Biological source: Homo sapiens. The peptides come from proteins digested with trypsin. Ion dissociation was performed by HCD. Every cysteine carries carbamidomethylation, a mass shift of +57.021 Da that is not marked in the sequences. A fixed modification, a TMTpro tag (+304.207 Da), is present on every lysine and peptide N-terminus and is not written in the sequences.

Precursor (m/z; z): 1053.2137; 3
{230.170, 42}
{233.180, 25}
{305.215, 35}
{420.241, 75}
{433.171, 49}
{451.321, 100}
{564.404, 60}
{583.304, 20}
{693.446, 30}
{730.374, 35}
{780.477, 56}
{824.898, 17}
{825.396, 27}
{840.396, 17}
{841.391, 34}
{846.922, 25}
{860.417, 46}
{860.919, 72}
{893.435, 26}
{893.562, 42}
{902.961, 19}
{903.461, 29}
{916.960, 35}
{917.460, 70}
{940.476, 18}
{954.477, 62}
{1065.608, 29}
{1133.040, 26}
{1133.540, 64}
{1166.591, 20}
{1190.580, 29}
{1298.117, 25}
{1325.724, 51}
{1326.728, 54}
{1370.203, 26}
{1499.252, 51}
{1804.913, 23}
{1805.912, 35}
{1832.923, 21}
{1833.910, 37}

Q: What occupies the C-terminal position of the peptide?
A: Residue: lysine (K).

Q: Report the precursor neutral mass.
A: Neutral mass: 3156.619 Da; formula: (m/z − 1.00728) × 3.

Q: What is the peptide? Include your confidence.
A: DYFYASRPESQALPYGDISELK, probability 0.99

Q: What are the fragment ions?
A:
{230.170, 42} ?
{233.180, 25} ?
{305.215, 35} tag ion
{420.241, 75} b1
{433.171, 49} int PYGD
{451.321, 100} y1
{564.404, 60} y2
{583.304, 20} b2
{693.446, 30} y3
{730.374, 35} b3
{780.477, 56} y4
{824.898, 17} b11(2+)
{825.396, 27} b11(2+)+i
{840.396, 17} ?
{841.391, 34} ?
{846.922, 25} ?
{860.417, 46} b12(2+)
{860.919, 72} b12(2+)+i
{893.435, 26} b4
{893.562, 42} y5
{902.961, 19} ?
{903.461, 29} ?
{916.960, 35} b13(2+)
{917.460, 70} b13(2+)+i
{940.476, 18} ?
{954.477, 62} ?
{1065.608, 29} y7
{1133.040, 26} b17(2+)
{1133.540, 64} b17(2+)+i
{1166.591, 20} ?
{1190.580, 29} b7-NH3
{1298.117, 25} ?
{1325.724, 51} y9
{1326.728, 54} y9+i
{1370.203, 26} ?
{1499.252, 51} ?
{1804.913, 23} a13
{1805.912, 35} a13+i
{1832.923, 21} b13
{1833.910, 37} ?